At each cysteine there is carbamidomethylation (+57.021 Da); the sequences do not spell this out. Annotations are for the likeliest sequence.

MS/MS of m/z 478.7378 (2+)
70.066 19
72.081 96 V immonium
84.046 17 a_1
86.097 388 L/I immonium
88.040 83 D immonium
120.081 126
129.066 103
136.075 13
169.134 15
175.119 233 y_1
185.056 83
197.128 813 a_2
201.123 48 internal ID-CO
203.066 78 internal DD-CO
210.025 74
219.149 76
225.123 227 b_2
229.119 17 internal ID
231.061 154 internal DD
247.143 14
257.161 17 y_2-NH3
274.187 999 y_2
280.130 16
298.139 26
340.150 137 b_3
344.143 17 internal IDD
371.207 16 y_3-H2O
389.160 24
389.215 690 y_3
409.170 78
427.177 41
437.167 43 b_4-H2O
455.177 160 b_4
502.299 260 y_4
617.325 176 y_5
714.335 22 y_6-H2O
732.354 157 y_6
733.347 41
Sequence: [Gln->pyro-Glu]-QIDDIDVR - confident, 99%
Modified residues: cyclisation to pyroglutamate on the N-terminus
Precursor error: -0.0 ppm
Share of listed intensity explained: 87%
Cleavages seen: 6 of 7
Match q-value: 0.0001
Protein's organism: Homo sapiens
Stretches of unproven order: Q1-I2

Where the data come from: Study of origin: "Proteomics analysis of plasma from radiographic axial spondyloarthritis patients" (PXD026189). Taxon: Homo sapiens. Experimental condition: material: depleted plasma; treatment: adalimumab; clinical group: axial spondyloarthritis, responder. The digest was prepared with trypsin. Instrument: Q Exactive HF.